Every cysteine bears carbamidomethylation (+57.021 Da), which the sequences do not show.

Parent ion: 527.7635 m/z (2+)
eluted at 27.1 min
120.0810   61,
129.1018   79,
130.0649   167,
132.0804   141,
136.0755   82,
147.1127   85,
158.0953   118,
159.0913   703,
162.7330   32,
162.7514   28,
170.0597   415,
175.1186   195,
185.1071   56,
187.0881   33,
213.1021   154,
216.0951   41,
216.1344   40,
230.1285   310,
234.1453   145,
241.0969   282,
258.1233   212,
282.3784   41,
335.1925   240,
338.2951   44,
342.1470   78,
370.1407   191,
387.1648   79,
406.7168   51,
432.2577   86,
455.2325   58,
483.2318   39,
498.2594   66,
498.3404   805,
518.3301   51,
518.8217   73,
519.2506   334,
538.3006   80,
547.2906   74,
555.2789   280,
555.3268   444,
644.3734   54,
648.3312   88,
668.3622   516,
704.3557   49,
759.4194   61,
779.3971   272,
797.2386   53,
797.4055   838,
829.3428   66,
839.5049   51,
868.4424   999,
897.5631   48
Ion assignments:
129.1018	y1-H2O
136.0755	immonium Y
147.1127	y1
159.0913	immonium W
216.1344	y2-H2O
230.1285	a2
234.1453	y2
258.1233	b2
335.1925	y3
387.1648	b3
498.2594	y4
519.2506	precursor-NH3 2+
555.2789	y5
668.3622	y6
779.3971	y7-H2O
797.4055	y7
868.4424	y8
Rank 1: WAELGYTSK
Confidence: 99%
Molecular formula: C49H71N11O15
Theoretical neutral mass: 1053.5131 Da
Mass error: -0.6 ppm
Cleavages seen: 8 of 8
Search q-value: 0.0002
Species: Ferrimicrobium acidiphilum
Peptide ends: one end was not made by the enzyme
Order not fixed by the main ion series: none

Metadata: Biological source: Ferrimicrobium acidiphilum DSM 19497. Recorded for this sample: strain: DSM 19497; material: cells. Enzymatic digestion was performed using trypsin. Which instrument and fragmentation? Orbitrap Fusion and HCD.